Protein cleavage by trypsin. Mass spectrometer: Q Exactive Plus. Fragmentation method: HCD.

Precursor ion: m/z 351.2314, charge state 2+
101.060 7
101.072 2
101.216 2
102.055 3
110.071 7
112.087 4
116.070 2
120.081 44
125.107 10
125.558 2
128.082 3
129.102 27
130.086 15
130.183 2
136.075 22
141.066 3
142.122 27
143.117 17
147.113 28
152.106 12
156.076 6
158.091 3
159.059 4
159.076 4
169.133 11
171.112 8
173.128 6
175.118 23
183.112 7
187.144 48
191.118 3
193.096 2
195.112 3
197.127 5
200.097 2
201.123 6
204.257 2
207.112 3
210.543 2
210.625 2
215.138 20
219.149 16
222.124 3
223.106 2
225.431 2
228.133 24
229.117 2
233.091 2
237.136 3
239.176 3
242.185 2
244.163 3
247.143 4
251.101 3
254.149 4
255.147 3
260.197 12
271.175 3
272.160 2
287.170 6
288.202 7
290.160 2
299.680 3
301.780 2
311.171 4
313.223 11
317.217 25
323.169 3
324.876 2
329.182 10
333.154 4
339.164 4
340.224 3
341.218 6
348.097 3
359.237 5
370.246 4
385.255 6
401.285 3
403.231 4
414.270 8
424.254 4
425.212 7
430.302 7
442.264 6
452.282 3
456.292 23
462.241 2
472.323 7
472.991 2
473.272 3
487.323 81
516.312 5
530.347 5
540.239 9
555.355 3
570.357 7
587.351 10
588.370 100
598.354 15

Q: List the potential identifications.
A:
1. LTGLGLK (98%)

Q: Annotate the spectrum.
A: 129.10 [y1-H2O+], 130.09 [y1-NH3+], 147.11 [y1+], 187.14 [a2+], 197.13 [b2-H2O+], 215.14 [b2+], 228.13 [internal GLG], 242.19 [y2-H2O+], 244.16 [y5++], 254.15 [b3-H2O+], 260.20 [y2+], 272.16 [b3+], 317.22 [y3+], 329.18 [internal TGLG], 341.22 [internal GLGL], 414.27 [a5+], 424.25 [b5-H2O+], 430.30 [y4+], 442.26 [b5+], 487.32 [y5+], 570.36 [y6-H2O+], 588.37 [y6+]

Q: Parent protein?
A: EF-hand domain-containing protein (AXG93_4295s1310, A0A176WDH7), residues 134 to 140 (other genes whose proteins hold it: 1).

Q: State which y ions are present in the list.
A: y1, y2, y3, y4, y5 and y6.

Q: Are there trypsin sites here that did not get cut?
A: No site was missed.